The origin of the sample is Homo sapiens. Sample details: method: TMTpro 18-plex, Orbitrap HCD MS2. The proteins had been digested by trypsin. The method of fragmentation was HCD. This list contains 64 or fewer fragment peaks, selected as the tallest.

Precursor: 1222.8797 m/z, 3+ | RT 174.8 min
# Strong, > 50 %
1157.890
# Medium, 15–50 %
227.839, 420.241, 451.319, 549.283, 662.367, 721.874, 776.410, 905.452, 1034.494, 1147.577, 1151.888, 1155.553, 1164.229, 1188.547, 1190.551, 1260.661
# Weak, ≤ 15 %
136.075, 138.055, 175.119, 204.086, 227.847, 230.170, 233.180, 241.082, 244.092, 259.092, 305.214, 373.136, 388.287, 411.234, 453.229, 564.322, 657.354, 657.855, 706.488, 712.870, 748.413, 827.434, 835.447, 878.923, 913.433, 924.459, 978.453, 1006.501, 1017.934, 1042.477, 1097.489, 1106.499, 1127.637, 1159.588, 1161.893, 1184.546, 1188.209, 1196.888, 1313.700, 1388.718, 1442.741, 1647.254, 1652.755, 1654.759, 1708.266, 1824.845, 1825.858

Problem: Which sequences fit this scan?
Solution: (+304.21)-DELNEELIQEES(+79.97)S(+79.97)EDEGEYEEVRK(+304.21) (confidence 99%)

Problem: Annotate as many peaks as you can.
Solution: y1 (451.319) | y3 (706.488) | y6 (1127.637) | y6(2+) (564.322) | y8 (1313.700) | y8(2+) (657.354) | y9 (1442.741) | y9(2+) (721.874) | b1 (420.241) | b2 (549.283) | b3 (662.367) | b4 (776.410) | b5 (905.452) | b6 (1034.494) | b7 (1147.577) | b8 (1260.661) | b9 (1388.718) | y9-H2O(2+) (712.870) | a4 (748.413) | a6 (1006.501) | int. NEE (373.136) | Imm-Y (136.075) | cleaved tag (305.214) | y8(2+) M+1 (657.855)

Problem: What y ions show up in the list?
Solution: y1, y3, y6, y8 and y9.